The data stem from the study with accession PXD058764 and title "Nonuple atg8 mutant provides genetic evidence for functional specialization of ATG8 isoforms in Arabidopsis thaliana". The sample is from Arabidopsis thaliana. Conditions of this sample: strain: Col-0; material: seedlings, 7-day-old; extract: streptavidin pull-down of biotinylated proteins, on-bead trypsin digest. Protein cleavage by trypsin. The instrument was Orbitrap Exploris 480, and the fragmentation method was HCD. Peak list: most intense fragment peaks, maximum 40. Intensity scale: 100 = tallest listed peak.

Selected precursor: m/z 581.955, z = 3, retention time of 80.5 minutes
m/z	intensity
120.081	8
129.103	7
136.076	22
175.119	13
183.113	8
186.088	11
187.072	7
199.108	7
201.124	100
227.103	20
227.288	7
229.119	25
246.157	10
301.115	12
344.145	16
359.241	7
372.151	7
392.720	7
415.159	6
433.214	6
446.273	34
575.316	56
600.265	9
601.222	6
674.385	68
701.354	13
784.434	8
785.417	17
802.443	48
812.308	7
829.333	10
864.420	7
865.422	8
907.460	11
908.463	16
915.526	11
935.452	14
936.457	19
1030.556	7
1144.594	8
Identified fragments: 201.124 is a2; 674.385 is y6; 575.316 is y5; 802.443 is y7; 446.273 is y4; 229.119 is b2; 785.417 is y7-17; 344.145 is b3; 175.119 is y1; 301.115 is int. DAN; 915.526 is y8; 186.088 is int. AN; 246.157 is y2; 829.333 is b8; 600.265 is b6; 1144.594 is y10; 784.434 is y7-18; 1030.556 is y9; 392.720 is y7-18^2+; 187.072 is int. DA; 812.308 is b8-17; 359.241 is y3; 372.151 is int. DANA; 415.159 is int. NAND
First choice: DIDANANDLQVESLAR (prob. 99%)
Modified residues: none
Theoretical neutral mass: 1742.8435 Da
Cleavages seen: 12 of 15
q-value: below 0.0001
Order taken from the database: D1-I2, A4-A6